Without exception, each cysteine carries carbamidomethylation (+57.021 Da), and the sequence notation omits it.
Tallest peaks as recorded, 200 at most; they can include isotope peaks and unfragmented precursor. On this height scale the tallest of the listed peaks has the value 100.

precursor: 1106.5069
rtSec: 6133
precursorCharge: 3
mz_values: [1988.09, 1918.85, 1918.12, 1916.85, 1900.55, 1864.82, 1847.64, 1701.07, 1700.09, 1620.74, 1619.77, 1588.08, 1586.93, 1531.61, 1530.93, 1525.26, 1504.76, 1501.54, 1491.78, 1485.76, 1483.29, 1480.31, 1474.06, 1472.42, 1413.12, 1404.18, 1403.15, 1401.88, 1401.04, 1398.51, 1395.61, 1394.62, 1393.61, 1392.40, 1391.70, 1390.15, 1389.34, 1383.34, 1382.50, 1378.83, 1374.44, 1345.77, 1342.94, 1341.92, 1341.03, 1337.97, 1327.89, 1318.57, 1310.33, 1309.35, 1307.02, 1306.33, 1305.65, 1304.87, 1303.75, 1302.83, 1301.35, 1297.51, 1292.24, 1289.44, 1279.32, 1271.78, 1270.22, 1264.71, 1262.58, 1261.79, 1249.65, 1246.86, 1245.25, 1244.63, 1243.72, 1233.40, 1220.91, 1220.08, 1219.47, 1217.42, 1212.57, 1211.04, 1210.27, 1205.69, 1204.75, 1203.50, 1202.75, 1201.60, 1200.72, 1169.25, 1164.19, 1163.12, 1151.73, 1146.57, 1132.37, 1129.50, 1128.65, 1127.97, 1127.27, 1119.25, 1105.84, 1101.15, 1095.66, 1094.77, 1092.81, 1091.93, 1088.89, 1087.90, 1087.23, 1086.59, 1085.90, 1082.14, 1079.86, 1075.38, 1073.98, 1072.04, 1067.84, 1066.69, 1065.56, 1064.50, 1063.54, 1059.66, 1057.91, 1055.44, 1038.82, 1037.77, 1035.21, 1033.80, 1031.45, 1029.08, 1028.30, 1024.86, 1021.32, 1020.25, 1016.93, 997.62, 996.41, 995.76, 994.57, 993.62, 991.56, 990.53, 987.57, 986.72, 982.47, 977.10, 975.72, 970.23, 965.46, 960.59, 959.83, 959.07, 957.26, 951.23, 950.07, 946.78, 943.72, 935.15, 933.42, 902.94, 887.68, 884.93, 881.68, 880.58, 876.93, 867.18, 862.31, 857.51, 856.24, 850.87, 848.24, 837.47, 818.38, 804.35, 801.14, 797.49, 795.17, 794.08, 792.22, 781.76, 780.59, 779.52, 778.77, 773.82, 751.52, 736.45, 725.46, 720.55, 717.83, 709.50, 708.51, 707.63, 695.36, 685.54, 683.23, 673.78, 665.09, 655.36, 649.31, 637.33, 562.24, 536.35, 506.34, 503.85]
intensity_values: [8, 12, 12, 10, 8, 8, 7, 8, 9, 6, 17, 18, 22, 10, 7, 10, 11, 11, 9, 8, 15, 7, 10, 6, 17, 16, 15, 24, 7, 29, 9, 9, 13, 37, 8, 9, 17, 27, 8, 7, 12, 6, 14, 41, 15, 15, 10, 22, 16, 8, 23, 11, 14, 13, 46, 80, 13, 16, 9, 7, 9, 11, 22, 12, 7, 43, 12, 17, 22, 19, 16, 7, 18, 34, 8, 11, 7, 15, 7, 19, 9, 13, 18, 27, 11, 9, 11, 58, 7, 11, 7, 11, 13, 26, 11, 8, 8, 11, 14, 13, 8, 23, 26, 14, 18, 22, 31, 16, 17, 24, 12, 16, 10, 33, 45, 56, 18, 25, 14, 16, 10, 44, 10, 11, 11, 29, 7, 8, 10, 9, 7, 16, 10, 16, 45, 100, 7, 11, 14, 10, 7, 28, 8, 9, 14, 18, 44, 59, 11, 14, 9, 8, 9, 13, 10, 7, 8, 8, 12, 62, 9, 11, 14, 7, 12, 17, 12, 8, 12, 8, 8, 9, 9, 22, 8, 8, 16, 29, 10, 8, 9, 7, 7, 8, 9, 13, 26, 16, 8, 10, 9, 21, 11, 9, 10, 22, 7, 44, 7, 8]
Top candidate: M(ox)E(-h2o)TYCNSGSTDTSSVINAVTHALTAATPYTR
P(correct): 20%
Could also be: M(ox)ETYCNSGSTD(-h2o)TSSVINAVTHALTAATPYTR - 20%; M(ox)ET(-h2o)YCNSGSTDTSSVINAVTHALTAATPYTR - 15%; M(ox)ETYCNS(-h2o)GSTDTSSVINAVTHALTAATPYTR - 15%
What each peak is for the leading candidate:
y4: 536.35
y5: 637.33
y6: 708.51
y7: 779.52
y8: 880.58
y9: 993.62
y10: 1064.50
y11: 1201.60
y12: 1302.83
y13: 1401.88
y15: 1586.93
y15^2: 794.08
y16: 1700.09
y16^2: 850.87
y18^2: 943.72
y20^2: 1037.77
y26^2: 1318.57
y27^2: 1398.51
b5: 683.23
b9: 1028.30
b11: 1244.63
b18: 1916.85
b18^2: 959.07
b22^2: 1163.12
b23^2: 1219.47
b24^2: 1270.22
b25^2: 1305.65
b27^2: 1391.70
y9-H2O: 975.72
y26-H2O^2: 1309.35
b16-H2O^2: 857.51
y6 M+1: 709.50
y7 M+1: 780.59
y8 M+1: 881.68
y9 M+1: 994.57
y10 M+1: 1065.56
y11 M+1: 1202.75
y12 M+1: 1303.75
y15 M+1: 1588.08
y16 M+1: 1701.07

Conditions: Sample from Mus musculus. Enzyme: trypsin. Which instrument? LTQ Orbitrap Elite. The fragment scans are low resolution (about ±0.5 m/z).